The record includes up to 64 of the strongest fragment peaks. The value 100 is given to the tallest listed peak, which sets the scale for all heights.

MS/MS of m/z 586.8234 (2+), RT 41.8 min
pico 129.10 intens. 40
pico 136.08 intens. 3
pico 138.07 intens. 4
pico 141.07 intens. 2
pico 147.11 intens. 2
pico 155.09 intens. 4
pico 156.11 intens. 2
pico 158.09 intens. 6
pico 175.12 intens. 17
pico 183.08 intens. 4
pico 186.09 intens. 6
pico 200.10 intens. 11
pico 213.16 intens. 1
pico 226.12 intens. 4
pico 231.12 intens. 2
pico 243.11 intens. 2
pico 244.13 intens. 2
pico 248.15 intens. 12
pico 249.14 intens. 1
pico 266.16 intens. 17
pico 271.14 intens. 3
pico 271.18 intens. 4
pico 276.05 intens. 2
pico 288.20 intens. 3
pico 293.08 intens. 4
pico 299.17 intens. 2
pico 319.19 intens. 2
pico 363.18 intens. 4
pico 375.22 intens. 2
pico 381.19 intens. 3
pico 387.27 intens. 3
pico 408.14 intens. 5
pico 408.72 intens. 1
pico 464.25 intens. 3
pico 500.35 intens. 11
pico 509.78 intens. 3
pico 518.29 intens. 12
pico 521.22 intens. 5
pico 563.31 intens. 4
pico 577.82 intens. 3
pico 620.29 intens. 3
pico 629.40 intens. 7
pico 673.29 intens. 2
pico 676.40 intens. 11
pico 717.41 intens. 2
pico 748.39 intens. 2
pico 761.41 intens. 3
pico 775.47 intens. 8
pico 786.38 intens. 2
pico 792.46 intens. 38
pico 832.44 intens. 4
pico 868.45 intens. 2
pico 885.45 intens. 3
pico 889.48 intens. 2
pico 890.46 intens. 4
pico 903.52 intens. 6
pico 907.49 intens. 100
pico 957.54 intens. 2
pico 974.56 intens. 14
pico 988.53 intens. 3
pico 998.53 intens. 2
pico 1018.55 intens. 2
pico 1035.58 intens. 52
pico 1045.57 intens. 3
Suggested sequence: HKDYELVIR, 99%
Theoretical neutral mass: 1171.6350 Da | Precursor error: -2.3 ppm | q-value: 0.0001 | Precursor neutral mass: 1171.632 Da
Peak annotations: 136.08 [Imm-Y]; 158.09 [y1-NH3]; 175.12 [y1]; 213.16 [internal LV]; 244.13 [internal KD]; 248.15 [b2-H2O]; 249.14 [b2-NH3]; 266.16 [b2]; 271.18 [y2-NH3]; 288.20 [y2]; 363.18 [b3-H2O]; 381.19 [b3]; 387.27 [y3]; 408.14 [internal DYE]; 500.35 [y4]; 509.78 [y8-NH3^2+]; 518.29 [y8^2+]; 521.22 [internal DYEL]; 577.82 [prec-H2O^2+]; 629.40 [y5]; 673.29 [b5]; 786.38 [b6]; 792.46 [y6]; 885.45 [b7]; 889.48 [y7-H2O]; 890.46 [y7-NH3]; 907.49 [y7]; 998.53 [b8]; 1018.55 [y8-NH3]; 1035.58 [y8]
Probably co-isolated: AQAQVLVTTSR (2+), giving 200.10 [b2]; 271.14 [b3]; 464.25 [y4]; 563.31 [y5]; 676.40 [y6]; 775.47 [y7]; 903.52 [y8]; 974.56 [y9]

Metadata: The sample was obtained from Marchantia polymorpha. Proteins were proteolysed with trypsin. MS instrument: Orbitrap Exploris 480 | fragmentation: HCD.